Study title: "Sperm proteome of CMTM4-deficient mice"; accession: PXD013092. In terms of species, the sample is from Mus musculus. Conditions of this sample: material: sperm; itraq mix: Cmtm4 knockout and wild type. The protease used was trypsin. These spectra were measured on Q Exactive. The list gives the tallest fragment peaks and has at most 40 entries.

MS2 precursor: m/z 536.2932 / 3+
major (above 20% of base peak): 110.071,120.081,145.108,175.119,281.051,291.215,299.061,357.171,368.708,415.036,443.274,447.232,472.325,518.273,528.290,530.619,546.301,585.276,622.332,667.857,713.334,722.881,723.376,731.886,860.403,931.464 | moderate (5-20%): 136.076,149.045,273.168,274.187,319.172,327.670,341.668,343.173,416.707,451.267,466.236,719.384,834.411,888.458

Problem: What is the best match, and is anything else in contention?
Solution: [iTRAQ4plex]-QSSVIPDREYLR
Probability: 99%
Next best: -

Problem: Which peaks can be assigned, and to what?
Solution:
immonium Y	136.076
whole tag	145.108
y1+	175.119
b1+	273.168
b2-NH3+	343.173
y5++	368.708
b3+	447.232
y3+	451.267
y7-NH3++	466.236
b4-H2O+	528.290
precursor-NH3+++	530.619
b4+	546.301
y11++	667.857
y5-NH3+	719.384
y6-NH3+	834.411
y7-NH3+	931.464

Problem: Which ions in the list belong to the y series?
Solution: y1, y3, y5 and y11.